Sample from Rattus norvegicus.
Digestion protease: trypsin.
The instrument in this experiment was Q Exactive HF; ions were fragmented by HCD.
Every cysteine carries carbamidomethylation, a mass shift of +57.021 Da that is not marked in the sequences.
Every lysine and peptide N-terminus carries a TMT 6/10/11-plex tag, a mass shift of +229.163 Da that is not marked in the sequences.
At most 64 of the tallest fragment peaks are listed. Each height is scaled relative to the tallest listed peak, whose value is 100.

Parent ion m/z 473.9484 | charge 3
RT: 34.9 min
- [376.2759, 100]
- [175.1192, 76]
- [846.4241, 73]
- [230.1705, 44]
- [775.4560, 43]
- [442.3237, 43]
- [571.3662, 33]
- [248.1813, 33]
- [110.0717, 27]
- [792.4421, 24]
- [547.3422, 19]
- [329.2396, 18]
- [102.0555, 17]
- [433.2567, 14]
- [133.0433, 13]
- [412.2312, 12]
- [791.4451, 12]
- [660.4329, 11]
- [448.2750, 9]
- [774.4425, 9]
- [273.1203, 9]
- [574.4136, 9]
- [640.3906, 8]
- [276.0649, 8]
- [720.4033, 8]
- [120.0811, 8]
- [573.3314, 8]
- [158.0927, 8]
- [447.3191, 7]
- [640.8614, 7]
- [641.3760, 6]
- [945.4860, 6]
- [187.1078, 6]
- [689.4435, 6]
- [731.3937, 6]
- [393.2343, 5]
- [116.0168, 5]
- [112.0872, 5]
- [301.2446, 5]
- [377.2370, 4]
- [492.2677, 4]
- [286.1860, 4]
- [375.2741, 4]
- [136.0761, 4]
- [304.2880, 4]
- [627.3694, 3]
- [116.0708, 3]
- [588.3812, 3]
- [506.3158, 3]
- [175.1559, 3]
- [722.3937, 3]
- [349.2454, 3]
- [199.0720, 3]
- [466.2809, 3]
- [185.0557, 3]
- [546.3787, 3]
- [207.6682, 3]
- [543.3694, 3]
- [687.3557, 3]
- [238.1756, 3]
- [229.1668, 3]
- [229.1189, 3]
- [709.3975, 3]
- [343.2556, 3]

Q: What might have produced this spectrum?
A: VIECDVVK (99%)

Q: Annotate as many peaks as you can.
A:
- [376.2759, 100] y1
- [175.1192, 76] ?
- [846.4241, 73] b5
- [230.1705, 44] whole tag
- [775.4560, 43] ?
- [442.3237, 43] b2
- [571.3662, 33] b3
- [248.1813, 33] ?
- [110.0717, 27] ?
- [792.4421, 24] ?
- [547.3422, 19] ?
- [329.2396, 18] b1
- [102.0555, 17] immonium E
- [433.2567, 14] ?
- [133.0433, 13] immonium C(cam)
- [412.2312, 12] ?
- [791.4451, 12] ?
- [660.4329, 11] ?
- [448.2750, 9] ?
- [774.4425, 9] ?
- [273.1203, 9] ?
- [574.4136, 9] y3
- [640.3906, 8] ?
- [276.0649, 8] ?
- [720.4033, 8] ?
- [120.0811, 8] ?
- [573.3314, 8] ?
- [158.0927, 8] ?
- [447.3191, 7] ?
- [640.8614, 7] ?
- [641.3760, 6] ?
- [945.4860, 6] b6
- [187.1078, 6] ?
- [689.4435, 6] y4
- [731.3937, 6] b4
- [393.2343, 5] ?
- [116.0168, 5] ?
- [112.0872, 5] ?
- [301.2446, 5] a1
- [377.2370, 4] ?
- [492.2677, 4] ?
- [286.1860, 4] ?
- [375.2741, 4] ?
- [136.0761, 4] ?
- [304.2880, 4] ?
- [627.3694, 3] ?
- [116.0708, 3] ?
- [588.3812, 3] ?
- [506.3158, 3] ?
- [175.1559, 3] ?
- [722.3937, 3] ?
- [349.2454, 3] ?
- [199.0720, 3] ?
- [466.2809, 3] ?
- [185.0557, 3] ?
- [546.3787, 3] ?
- [207.6682, 3] ?
- [543.3694, 3] a3
- [687.3557, 3] ?
- [238.1756, 3] y2++
- [229.1668, 3] ?
- [229.1189, 3] ?
- [709.3975, 3] ?
- [343.2556, 3] ?

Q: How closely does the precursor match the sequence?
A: Theoretical m/z = 473.9476, thus error = +1.8 ppm.